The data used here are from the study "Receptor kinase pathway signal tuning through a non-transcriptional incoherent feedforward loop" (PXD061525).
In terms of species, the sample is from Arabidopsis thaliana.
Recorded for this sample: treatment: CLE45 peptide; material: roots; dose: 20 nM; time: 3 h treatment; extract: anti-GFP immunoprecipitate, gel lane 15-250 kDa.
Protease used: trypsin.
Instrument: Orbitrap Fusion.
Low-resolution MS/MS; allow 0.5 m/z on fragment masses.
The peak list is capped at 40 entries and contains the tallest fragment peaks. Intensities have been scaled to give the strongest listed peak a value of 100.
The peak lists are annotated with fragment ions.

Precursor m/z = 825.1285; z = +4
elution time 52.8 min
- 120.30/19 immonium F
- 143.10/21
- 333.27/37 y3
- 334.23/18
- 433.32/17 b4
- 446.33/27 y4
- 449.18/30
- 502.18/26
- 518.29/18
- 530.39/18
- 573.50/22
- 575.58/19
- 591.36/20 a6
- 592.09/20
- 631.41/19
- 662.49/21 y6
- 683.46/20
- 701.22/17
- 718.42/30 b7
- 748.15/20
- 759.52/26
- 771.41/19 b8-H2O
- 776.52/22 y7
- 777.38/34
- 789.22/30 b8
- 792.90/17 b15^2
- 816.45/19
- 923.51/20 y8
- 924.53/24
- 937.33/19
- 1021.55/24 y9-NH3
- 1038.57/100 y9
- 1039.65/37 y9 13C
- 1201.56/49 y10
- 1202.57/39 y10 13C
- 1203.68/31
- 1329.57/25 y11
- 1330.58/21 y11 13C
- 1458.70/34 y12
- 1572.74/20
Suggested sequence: TSPM[+15.9949]EGVAFTVDDFAAAIEQYDFNSEIGTR
Conf.: very likely, 90%
Lower-ranked matches: nothing close
Modified residues: oxidation on M4
Formula: C144H213N35O52S
Precursor mass error: +0.9 ppm
Bond coverage: 13 of 29
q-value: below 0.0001
Measured neutral mass: 3296.485 Da